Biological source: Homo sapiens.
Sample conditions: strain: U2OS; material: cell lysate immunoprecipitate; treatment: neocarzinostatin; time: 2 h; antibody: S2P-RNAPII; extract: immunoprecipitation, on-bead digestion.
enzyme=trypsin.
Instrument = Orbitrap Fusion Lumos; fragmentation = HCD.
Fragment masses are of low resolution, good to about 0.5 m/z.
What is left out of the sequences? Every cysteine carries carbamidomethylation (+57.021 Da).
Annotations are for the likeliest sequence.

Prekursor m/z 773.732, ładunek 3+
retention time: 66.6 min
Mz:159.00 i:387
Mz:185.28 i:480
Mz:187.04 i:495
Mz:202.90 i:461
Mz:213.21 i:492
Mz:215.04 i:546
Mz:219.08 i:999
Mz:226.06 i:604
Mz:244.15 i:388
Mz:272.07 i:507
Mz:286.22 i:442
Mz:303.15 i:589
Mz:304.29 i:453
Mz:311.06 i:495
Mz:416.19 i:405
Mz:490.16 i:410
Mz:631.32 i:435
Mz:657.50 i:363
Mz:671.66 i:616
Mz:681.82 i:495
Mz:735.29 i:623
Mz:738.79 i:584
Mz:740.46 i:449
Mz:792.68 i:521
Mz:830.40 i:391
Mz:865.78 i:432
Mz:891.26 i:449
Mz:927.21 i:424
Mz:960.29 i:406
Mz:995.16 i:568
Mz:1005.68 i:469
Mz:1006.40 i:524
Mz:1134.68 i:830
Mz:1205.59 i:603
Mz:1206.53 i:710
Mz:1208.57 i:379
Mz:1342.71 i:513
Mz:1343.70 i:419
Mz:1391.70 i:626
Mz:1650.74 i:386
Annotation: 187.04 [a2] | 215.04 [b2] | 303.15 [y2] | 671.66 [y11 2+] | 830.40 [b7] | 1005.68 [y8] | 1134.68 [y9] | 1205.59 [y10] | 1342.71 [y11] | 1343.70 [y11 iso1]
Match: ITKDVICFHAEDFLEVVQR, probability 90%
PTMs: only the fixed ones
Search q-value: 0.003
Protein match: Lysine-specific demethylase RSBN1L (RSBN1L, Q6PCB5)
Measured neutral mass: 2318.174 Da